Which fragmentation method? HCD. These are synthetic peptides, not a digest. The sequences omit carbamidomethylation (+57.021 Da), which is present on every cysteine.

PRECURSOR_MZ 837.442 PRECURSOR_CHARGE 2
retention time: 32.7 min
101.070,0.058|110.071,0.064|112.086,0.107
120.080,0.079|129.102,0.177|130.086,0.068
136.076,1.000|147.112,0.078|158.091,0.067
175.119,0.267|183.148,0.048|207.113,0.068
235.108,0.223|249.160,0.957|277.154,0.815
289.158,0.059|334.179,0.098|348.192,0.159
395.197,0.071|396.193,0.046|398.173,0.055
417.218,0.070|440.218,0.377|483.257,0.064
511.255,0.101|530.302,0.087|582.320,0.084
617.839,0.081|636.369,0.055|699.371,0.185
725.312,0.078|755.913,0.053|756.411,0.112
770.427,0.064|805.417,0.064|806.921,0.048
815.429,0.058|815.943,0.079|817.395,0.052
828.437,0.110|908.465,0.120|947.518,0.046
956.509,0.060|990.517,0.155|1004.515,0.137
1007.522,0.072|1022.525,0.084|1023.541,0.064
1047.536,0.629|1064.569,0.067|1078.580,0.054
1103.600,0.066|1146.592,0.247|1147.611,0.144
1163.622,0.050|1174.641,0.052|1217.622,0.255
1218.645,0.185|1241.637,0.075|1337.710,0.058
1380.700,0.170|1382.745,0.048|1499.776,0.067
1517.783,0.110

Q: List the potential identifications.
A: {"YLYAVGGYTRLQGGR": "confident, 99%"}

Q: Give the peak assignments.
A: [(136.076, "imm Y"), (249.160, "a2"), (277.154, "b2"), (1047.536, "y10-NH3"), (440.218, "b3"), (175.119, "y1"), (1217.622, "y12-NH3"), (1146.592, "y11-NH3"), (235.108, "int(YA)"), (699.371, "y13++"), (1380.700, "y13-NH3"), (348.192, "int(LYA)"), (990.517, "y9-NH3"), (828.437, "parent-H2O++"), (112.086, "imm R-NH3"), (511.255, "b4"), (530.302, "y5"), (582.320, "y11++"), (617.839, "y12++"), (1007.522, "y9"), (417.218, "y4"), (207.113, "int(YA-CO)"), (158.091, "y1-NH3"), (1499.776, "b14"), (1064.569, "y10"), (770.427, "y7-NH3"), (483.257, "a4"), (289.158, "y3"), (101.070, "imm Q"), (755.913, "y14++"), (1163.622, "y11")]

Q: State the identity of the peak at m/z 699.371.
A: m/z 699.371 is identified as y13++, representing the last 13 residues (YAVGGYTRLQGGR), charge 2+.

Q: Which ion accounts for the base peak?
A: The m/z 136.076 peak is imm Y, meaning the immonium ion of tyrosine.